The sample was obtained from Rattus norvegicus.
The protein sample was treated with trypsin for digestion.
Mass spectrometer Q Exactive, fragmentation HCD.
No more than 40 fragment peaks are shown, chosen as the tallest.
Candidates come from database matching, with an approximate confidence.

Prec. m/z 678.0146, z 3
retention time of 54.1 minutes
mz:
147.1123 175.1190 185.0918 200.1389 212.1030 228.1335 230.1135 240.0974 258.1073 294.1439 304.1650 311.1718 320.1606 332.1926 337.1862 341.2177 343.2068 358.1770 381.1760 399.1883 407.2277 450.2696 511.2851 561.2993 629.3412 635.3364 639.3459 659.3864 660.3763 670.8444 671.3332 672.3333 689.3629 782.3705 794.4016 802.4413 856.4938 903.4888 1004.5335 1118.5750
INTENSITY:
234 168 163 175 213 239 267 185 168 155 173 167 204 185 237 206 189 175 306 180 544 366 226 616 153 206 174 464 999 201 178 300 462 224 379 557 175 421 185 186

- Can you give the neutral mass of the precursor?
  That works out to 2031.022 Da: (m/z − 1.00728) × 3.

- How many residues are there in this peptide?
  Number of residues: 18.

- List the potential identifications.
  QTVSLQEQNTTLQTQNAK
Assignment confidence: very high, 99%
Next best: none close

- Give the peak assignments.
  147.1123 = y(1) | 200.1389 = y(2)-H2O | 212.1030 = b(2)-H2O | 230.1135 = b(2) | 311.1718 = b(3)-H2O | 332.1926 = y(3) | 399.1883 = b(4)-NH3 | 511.2851 = b(5)-H2O | 561.2993 = y(5) | 639.3459 = b(6)-H2O | 672.3333 = prec-NH3+++ | 689.3629 = y(6) | 802.4413 = y(7) | 903.4888 = y(8) | 1004.5335 = y(9) | 1118.5750 = y(10)

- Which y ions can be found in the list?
  y1, y3, y5, y6, y7, y8, y9 and y10.

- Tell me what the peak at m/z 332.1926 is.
  Peak m/z 332.1926 -> y(3): the last 3 residues (NAK), charge 1+.

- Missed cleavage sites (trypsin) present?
  None.

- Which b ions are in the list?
  b2.